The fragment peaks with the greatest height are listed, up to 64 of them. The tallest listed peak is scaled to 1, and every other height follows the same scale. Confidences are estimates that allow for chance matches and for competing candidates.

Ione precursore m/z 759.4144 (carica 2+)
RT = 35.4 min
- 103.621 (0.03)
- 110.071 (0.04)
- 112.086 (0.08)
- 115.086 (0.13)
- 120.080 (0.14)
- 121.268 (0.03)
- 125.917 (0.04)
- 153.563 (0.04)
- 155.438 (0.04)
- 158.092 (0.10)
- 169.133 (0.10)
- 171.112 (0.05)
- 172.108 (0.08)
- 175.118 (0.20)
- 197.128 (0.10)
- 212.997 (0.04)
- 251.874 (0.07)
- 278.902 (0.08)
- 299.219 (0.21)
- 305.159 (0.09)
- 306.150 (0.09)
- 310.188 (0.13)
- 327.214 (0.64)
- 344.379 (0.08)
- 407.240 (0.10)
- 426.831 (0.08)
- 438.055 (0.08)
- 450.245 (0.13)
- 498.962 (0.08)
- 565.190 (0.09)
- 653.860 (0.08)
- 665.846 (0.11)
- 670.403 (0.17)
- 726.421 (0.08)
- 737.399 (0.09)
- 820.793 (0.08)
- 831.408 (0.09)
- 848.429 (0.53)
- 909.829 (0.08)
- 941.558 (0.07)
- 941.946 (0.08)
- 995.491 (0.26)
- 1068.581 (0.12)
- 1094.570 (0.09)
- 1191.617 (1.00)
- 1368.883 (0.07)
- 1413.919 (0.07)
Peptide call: LGRPVFPTAEQFR
Assignment confidence: high, 99%
Alternative assignments: none in contention
Chemical formula: C70H108N20O18
Precursor error: -0.5 ppm
Share of listed intensity explained: 71%
Bonds covered: 7 of 12
Measured neutral mass: 1516.814 Da
Fragment assignments:
m/z 175.118: y1
m/z 450.245: y3
m/z 848.429: y7
m/z 995.491: y8
m/z 1094.570: y9
m/z 1191.617: y10
m/z 171.112: b2
m/z 327.214: b3
m/z 670.403: b6
m/z 1068.581: b10
m/z 158.092: y1-NH3
m/z 305.159: y2-NH3
m/z 831.408: y7-NH3
m/z 665.846: y11-NH3²⁺
m/z 310.188: b3-NH3
m/z 407.240: b4-NH3
m/z 299.219: a3
m/z 169.133: internal-PV-CO
m/z 197.128: internal-PV
m/z 112.086: Imm-R-NH3
m/z 120.080: Imm-F

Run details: The fragmentation method was HCD. No biological sample was used; the peptides were synthesised.